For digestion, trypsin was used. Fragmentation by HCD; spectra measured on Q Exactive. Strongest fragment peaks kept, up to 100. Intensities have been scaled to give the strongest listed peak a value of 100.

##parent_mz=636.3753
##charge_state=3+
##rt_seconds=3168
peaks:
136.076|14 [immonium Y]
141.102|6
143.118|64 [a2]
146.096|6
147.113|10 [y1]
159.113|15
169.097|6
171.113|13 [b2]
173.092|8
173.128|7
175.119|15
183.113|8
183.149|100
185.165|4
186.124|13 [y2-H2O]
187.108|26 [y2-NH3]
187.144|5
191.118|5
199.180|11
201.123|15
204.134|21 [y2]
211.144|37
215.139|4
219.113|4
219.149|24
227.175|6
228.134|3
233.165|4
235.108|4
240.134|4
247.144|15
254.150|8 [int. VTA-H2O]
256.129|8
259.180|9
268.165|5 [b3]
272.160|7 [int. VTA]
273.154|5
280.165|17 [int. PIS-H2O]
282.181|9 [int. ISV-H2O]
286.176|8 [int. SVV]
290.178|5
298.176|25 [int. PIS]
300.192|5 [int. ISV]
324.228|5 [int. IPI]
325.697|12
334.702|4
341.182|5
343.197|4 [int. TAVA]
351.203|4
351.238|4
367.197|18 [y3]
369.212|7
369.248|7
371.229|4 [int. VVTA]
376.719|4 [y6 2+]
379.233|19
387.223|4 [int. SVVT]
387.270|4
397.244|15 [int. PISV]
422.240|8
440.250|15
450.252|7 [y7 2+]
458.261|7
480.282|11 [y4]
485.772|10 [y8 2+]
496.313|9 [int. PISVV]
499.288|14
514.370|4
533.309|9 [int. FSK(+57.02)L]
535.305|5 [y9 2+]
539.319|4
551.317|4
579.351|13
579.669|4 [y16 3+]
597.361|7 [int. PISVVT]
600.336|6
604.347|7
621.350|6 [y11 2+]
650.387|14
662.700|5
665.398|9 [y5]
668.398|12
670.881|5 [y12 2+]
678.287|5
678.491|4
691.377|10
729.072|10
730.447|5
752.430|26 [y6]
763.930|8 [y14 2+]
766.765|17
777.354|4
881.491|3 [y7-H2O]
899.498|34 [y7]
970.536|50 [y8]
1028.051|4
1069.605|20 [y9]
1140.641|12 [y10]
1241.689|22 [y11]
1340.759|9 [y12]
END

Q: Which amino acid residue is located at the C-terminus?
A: Lysine (K)

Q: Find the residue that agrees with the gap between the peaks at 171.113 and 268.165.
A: Gap of 97.052 observed, consistent with residue mass 97.053 for proline (P).

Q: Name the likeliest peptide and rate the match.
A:
  GIPISVVTAVAFSK(+57.02)LYGK (probable)